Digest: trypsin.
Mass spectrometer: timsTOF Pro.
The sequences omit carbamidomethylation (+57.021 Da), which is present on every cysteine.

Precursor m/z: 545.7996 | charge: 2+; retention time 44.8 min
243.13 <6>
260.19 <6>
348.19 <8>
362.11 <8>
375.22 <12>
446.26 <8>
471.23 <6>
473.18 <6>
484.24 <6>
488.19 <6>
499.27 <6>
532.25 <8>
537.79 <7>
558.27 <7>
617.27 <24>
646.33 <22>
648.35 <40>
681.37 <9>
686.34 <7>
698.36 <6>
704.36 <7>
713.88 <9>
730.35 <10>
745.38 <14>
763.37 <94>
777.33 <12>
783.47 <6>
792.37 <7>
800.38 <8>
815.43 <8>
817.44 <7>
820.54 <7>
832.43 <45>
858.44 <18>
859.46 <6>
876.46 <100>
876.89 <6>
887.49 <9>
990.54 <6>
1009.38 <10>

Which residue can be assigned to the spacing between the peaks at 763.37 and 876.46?
Gap 113.09: leucine or isoleucine (L/I), residue mass 113.08.

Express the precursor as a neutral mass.
Taking the proton mass 1.00728 off the m/z and then multiplying by 2 gives 1089.585 Da.

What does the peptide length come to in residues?
Number of residues: 10.

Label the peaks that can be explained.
{"876.46": "y8", "763.37": "y7", "648.35": "y6", "858.44": "y8-18", "375.22": "y3", "446.26": "y4", "698.36": "b7-18", "260.19": "y2"}

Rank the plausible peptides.
TLLDTTADIK (near certain)

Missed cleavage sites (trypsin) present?
There are none.

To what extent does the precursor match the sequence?
The expected m/z is 545.8032, making the error -6.5 ppm.

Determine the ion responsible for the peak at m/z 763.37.
Identity of m/z 763.37: y7 - the last 7 residues (DTTADIK), charge 1+.